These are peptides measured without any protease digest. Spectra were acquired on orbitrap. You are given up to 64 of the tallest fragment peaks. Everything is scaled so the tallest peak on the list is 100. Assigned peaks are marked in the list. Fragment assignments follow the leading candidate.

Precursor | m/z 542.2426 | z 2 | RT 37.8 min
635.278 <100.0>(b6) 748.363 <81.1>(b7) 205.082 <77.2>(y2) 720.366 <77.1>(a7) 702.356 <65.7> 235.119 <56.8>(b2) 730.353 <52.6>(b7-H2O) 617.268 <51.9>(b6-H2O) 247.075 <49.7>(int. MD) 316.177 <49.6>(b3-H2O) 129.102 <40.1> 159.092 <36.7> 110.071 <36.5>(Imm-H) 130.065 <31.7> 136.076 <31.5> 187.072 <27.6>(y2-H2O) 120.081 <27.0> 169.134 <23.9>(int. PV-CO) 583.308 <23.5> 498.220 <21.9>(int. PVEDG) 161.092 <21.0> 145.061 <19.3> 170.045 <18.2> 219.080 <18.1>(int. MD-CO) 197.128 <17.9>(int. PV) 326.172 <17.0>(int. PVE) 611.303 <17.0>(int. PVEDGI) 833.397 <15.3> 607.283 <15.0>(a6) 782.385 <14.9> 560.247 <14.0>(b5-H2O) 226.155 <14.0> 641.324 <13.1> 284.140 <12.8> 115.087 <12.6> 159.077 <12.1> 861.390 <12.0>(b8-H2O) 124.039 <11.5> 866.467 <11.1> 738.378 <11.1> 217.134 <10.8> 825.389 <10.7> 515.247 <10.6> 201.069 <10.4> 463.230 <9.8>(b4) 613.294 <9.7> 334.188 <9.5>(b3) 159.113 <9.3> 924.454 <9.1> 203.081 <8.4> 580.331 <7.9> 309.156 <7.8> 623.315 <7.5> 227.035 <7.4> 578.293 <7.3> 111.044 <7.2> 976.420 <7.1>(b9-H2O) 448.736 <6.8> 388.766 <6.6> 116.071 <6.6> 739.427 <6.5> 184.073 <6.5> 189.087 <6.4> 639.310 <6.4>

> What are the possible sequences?
HPVEDGIMDA
Conf.: very strong, 99%

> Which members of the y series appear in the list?
y2.

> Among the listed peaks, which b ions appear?
b2, b3, b4, b6 and b7.